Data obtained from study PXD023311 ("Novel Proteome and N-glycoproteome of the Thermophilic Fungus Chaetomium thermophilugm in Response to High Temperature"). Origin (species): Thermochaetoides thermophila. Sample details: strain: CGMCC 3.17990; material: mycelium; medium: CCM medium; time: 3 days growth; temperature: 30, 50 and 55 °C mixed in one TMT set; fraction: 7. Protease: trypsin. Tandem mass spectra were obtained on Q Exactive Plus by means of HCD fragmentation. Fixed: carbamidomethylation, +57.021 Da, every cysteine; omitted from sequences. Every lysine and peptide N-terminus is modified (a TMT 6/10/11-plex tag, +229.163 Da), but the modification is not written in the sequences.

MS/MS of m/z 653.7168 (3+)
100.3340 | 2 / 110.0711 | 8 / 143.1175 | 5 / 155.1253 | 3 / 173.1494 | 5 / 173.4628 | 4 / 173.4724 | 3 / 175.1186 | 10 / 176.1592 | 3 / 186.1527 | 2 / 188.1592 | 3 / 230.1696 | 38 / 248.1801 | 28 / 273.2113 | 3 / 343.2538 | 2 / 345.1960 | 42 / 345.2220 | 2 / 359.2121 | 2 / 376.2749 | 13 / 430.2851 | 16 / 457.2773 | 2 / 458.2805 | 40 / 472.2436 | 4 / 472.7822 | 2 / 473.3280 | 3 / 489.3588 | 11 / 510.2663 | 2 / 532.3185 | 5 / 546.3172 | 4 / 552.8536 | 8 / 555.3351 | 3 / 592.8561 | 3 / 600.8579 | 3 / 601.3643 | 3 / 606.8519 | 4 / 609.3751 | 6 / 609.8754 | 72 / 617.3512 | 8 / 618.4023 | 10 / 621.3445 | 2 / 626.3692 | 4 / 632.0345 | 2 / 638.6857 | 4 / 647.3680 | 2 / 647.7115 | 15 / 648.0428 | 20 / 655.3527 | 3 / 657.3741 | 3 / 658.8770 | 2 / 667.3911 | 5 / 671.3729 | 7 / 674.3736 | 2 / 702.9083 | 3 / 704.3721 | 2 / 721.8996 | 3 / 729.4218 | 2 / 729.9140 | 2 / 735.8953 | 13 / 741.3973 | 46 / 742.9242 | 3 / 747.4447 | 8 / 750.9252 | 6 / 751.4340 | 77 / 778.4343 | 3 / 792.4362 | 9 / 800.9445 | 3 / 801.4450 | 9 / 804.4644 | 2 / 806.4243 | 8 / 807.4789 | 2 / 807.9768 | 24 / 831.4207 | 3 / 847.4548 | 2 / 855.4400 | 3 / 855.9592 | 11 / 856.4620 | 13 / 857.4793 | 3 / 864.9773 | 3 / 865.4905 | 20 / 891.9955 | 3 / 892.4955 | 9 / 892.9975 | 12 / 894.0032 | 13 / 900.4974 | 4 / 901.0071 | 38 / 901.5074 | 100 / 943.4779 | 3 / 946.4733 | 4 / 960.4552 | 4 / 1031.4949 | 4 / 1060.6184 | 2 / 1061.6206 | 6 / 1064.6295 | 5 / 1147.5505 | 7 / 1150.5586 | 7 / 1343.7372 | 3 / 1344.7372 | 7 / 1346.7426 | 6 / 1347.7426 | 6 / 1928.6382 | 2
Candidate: DIPADNKEELK (confident)
Modified residues: only the fixed ones
Chemical formula: C78[13C]12H150N17[15N]3O27
Calculated mass: 1958.1293 Da
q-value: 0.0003
Species: Chaetomium thermophilum
Order taken from the database: none
Annotated peaks: 230.1696 cleaved tag | 345.1960 b1 | 376.2749 y1 | 430.2851 a2 | 458.2805 b2 | 489.3588 y2 | 552.8536 y5^2 | 555.3351 b3 | 606.8519 b7^2 | 609.8754 y6^2 | 618.4023 y3 | 626.3692 b4 | 647.7115 parent-H2O^3 | 648.0428 parent-NH3^3 | 658.8770 y7-NH3^2 | 667.3911 y7^2 | 671.3729 b8^2 | 702.9083 y8^2 | 735.8953 b9^2 | 741.3973 b5 | 742.9242 y9-NH3^2 | 747.4447 y4 | 751.4340 y9^2 | 792.4362 b10^2 | 807.9768 y10^2 | 855.4400 b6